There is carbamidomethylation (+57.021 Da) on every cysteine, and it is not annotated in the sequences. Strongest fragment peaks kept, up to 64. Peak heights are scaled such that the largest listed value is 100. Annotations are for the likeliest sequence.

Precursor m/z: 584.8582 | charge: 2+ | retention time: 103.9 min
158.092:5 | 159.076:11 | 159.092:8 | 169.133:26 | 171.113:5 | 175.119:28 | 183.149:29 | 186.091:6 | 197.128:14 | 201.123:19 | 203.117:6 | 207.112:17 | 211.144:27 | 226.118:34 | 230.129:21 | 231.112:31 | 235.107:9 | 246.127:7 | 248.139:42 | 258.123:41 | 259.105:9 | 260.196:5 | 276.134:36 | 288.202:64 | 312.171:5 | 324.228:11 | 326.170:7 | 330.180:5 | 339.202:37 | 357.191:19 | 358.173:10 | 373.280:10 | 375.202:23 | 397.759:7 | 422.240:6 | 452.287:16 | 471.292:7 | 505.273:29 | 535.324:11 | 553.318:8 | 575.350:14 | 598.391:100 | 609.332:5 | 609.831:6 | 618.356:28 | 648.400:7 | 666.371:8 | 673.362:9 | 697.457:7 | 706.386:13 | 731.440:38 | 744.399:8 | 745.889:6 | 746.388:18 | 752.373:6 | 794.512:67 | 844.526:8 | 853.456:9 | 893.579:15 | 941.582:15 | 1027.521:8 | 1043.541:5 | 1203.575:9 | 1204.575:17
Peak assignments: y2 at 260.196, y3 at 373.280, y5 at 598.391, y6 at 697.457, y7 at 794.512, y7^2+ at 397.759, y8 at 893.579, b2 at 276.134, b3 at 375.202, b2-H2O at 258.123, b2-NH3 at 259.105, b3-H2O at 357.191, b3-NH3 at 358.173, a2 at 248.139, internal PQL at 339.202, internal PVPQ at 422.240, internal PQLL at 452.287, internal PVPQL at 535.324
Best match: QFVPVPQLLK 99%
Mods: none
Chemical formula: C57H93N13O13
Precursor mass error: +0.2 ppm
Explained intensity: 41%
Backbone bonds with an ion: 6 of 9
From protein: Phosphoglucosamine mutase (glmM, Q5LTP9)
Location: 366-375
Neutral mass: 1167.702 Da
Stretches of unproven order: Q1-F2, P6-Q7, L9-K10

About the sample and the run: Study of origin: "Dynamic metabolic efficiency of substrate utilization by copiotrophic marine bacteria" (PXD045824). Species in the dataset: Alteromonas macleodii and Ruegeria pomeroyi DSS-3. Sample details: strain: DSS-3; material: cells; medium: acetate. The proteins underwent trypsin digestion. The instrument in this experiment was Orbitrap Fusion.